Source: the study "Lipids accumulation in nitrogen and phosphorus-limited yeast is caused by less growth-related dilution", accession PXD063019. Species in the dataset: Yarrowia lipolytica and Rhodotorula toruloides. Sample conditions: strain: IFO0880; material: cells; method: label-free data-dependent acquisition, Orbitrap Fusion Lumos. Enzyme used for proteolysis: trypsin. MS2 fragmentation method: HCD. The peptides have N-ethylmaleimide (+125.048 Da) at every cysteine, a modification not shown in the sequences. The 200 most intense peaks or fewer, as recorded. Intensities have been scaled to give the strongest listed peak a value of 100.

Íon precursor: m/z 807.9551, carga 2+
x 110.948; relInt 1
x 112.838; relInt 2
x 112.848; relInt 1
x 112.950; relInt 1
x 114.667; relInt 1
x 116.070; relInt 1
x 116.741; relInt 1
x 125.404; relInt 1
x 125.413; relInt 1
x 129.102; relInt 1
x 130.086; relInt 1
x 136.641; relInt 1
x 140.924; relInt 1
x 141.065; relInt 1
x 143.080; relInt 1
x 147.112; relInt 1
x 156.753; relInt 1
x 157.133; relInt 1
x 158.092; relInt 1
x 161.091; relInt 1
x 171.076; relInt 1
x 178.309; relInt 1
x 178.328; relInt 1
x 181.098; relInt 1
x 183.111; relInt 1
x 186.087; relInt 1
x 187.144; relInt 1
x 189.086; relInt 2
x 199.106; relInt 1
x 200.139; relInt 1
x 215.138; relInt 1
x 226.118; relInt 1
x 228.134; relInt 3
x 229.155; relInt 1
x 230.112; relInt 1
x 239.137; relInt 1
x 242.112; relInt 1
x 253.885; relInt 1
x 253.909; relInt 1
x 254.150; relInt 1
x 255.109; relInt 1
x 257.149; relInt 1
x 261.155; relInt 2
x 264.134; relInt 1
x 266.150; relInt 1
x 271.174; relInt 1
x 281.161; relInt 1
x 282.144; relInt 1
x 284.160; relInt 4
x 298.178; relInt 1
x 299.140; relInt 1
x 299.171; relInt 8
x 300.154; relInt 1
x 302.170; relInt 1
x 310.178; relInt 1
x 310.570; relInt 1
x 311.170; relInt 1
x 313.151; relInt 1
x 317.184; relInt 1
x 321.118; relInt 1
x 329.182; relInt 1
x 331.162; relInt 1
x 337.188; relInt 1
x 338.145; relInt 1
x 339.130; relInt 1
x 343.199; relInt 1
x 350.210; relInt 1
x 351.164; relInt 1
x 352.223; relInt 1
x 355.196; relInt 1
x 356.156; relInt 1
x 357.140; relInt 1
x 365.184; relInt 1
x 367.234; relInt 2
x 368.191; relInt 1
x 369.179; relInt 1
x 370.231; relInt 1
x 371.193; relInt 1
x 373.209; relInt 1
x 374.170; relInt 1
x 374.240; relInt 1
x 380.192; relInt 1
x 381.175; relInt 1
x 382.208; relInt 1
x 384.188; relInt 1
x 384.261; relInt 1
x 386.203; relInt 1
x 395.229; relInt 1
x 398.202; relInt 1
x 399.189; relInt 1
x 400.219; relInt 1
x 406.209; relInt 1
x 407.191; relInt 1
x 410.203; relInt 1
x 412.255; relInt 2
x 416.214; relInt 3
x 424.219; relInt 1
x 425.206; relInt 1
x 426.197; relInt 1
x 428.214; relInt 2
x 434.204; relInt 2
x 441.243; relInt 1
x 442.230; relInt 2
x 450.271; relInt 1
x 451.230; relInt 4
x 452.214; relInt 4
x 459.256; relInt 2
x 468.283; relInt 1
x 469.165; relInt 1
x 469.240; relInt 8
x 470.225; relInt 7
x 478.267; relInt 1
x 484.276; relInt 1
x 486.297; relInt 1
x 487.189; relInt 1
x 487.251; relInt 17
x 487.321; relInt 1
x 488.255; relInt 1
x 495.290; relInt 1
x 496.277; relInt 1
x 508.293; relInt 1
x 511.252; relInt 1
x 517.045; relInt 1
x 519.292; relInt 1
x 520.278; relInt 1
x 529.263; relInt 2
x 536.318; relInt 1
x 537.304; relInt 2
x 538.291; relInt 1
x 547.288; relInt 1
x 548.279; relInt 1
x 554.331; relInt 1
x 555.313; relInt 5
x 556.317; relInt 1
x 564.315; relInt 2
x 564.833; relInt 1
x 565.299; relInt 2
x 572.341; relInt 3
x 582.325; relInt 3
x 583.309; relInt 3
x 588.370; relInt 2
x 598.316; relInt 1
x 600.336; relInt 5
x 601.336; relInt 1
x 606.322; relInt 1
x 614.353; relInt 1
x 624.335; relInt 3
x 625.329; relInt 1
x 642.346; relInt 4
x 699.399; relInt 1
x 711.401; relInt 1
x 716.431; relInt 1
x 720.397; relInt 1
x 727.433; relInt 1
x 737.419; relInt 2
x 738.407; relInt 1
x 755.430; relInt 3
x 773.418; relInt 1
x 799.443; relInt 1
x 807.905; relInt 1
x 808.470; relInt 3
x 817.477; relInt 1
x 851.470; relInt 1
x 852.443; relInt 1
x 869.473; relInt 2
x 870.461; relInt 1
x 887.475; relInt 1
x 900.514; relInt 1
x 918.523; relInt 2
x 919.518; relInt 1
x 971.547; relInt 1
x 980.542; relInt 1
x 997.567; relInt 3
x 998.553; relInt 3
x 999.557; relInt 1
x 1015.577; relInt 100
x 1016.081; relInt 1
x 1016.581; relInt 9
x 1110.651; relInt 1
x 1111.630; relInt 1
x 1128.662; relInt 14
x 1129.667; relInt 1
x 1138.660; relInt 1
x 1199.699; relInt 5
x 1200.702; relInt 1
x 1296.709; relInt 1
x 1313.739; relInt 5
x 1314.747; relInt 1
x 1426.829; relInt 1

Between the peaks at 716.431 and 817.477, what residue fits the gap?
Peak-to-peak difference 101.046; matches threonine (T), residue mass 101.048.

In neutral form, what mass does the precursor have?
That works out to 1613.896 Da: (m/z − 1.00728) × 2.

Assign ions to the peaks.
m/z 147.112: y1 +K
m/z 261.155: y2 +N
m/z 374.240: y3 +L
m/z 487.321: y4 +L
m/z 588.370: y5 +T
m/z 716.431: y6 +Q
m/z 817.477: y7 +T
m/z 918.523: y8 +T
m/z 1015.577: y9 +P
m/z 508.293: y9^2+
m/z 1128.662: y10 +I
m/z 564.833: y10^2+
m/z 1199.699: y11 +A
m/z 1313.739: y12 +N
m/z 1426.829: y13 +L
m/z 189.086: b2 +ST
m/z 302.170: b3 +L
m/z 416.214: b4 +N
m/z 487.251: b5 +A
m/z 600.336: b6 +I
m/z 129.102: y1-H2O
m/z 130.086: y1-NH3
m/z 699.399: y6-NH3
m/z 900.514: y8-H2O
m/z 997.567: y9-H2O
m/z 998.553: y9-NH3
m/z 1110.651: y10-H2O
m/z 1111.630: y10-NH3
m/z 1296.709: y12-NH3
m/z 755.430: y14-H2O^2+
m/z 171.076: b2-H2O
m/z 284.160: b3-H2O
m/z 398.202: b4-H2O
m/z 399.189: b4-NH3
m/z 469.240: b5-H2O
m/z 470.225: b5-NH3
m/z 582.325: b6-H2O
m/z 583.309: b6-NH3
m/z 161.091: a2
m/z 459.256: a5
m/z 572.341: a6
m/z 799.443: parent-NH3^2+
m/z 158.092: NA-CO internal
m/z 181.098: PT-H2O internal
m/z 186.087: NA internal
m/z 187.144: TL-CO internal
m/z 199.106: PT internal
m/z 200.139: LN-CO internal
m/z 215.138: TL internal
m/z 228.134: LN internal
m/z 230.112: TQ internal
m/z 282.144: PTT-H2O internal
m/z 299.171: LNA internal
m/z 300.154: PTT internal
m/z 311.170: TLN-H2O internal
m/z 313.151: TTQ-H2O internal
m/z 329.182: TLN internal
m/z 331.162: TTQ internal
m/z 343.199: QTL internal
m/z 400.219: TLNA internal
m/z 412.255: LNAI internal
m/z 428.214: PTTQ internal
m/z 529.263: PTTQT internal
m/z 642.346: PTTQTL internal
m/z 488.255: b5 isotope
m/z 601.336: b6 isotope
m/z 999.557: y9-NH3 isotope
m/z 1016.581: y9 isotope
m/z 1129.667: y10 isotope
m/z 1200.702: y11 isotope
m/z 1314.747: y12 isotope

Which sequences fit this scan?
1. STLNAIPTTQTLLNK [very strong, 99%]

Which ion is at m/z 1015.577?
The peak at m/z 1015.577 is y9: the last 9 residues (PTTQTLLNK), charge 1+.

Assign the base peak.
The peak at m/z 1015.577 belongs to y9, i.e. the last 9 residues (PTTQTLLNK), charge 1+.